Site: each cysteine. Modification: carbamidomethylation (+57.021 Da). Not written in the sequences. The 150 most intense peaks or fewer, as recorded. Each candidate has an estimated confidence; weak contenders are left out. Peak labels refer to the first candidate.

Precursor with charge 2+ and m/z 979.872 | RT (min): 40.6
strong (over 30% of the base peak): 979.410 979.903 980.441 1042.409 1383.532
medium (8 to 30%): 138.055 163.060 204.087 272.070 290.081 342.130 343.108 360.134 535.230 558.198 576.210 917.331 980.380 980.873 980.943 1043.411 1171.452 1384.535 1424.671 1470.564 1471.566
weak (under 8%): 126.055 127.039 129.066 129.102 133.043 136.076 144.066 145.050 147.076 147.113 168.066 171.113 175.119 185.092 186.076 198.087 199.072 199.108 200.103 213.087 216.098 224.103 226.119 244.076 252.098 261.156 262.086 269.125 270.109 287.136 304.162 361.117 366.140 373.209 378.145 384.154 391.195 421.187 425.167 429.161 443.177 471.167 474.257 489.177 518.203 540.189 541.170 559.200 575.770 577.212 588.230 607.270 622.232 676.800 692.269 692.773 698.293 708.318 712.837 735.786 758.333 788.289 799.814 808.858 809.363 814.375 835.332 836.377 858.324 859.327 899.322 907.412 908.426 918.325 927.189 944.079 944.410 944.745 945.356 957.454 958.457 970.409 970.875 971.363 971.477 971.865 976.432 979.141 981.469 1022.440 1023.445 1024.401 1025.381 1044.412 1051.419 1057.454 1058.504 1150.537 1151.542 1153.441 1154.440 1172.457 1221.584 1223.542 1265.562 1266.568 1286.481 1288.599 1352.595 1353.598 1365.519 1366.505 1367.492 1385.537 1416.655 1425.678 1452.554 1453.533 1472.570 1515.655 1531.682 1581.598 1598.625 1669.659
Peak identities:
mz,ion
147.113,y1 +K
261.156,y2 +N
421.187,y3 +C
535.230,y4 +N
698.293,y5 +Y
858.324,y6 +C
945.356,y7 +S
1042.409,y8 +P
1171.452,y9 +E
1286.481,y10 +D
1383.532,y11 +P
692.269,y11(2+)
1470.564,y12 +S
735.786,y12(2+)
1598.625,y13 +Q
799.814,y13(2+)
1669.659,y14 +A
835.332,y14(2+)
290.081,b2 +EC
361.117,b3 +A
489.177,b4 +Q
576.210,b5 +S
788.289,b7 +PD
917.331,b8 +E
129.102,y1-18
518.203,y4-17
1024.401,y8-18
1025.381,y8-17
1153.441,y9-18
1365.519,y11-18
1366.505,y11-17
1452.554,y12-18
1453.533,y12-17
1581.598,y13-17
272.070,b2-18
343.108,b3-18
471.167,b4-18
558.198,b5-18
899.322,b8-18
262.086,a2
971.363,precursor-17(2+)
185.092,int(SP)
198.087,int(QS-18)
200.103,int(AQ)
213.087,int(PD)
216.098,int(QS)
269.125,int(AQS-18)
287.136,int(AQS)
342.130,int(PDE)
360.134,int(CAQ)
429.161,int(SPDE)
622.232,int(PSCYN)
133.043,C(cam) immonium
136.076,Y immonium
559.200,b5-18 iso1
577.212,b5 iso1
692.773,y11(2+) iso1
859.327,y6 iso1
971.865,precursor-17(2+) iso1
1043.411,y8 iso1
1044.412,y8 iso2
1154.440,y9-18 iso1
1172.457,y9 iso1
1384.535,y11 iso1
1385.537,y11 iso2
1471.566,y12 iso1
1472.570,y12 iso2
Proposed peptide: ECAQSPDEPSCYNCNK [99%]
Modifications: only the fixed ones
Formula: C76H115N23O32S3
Matched intensity: 46%
Measured neutral mass: 1957.729 Da

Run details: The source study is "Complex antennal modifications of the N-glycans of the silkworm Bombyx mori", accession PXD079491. Taxon: Bombyx mori. Conditions of this sample: extract: HILIC glycopeptide enrichment, trypsin in-solution digest. Protease used: trypsin. Instrument: Q Exactive HF; fragmentation: HCD.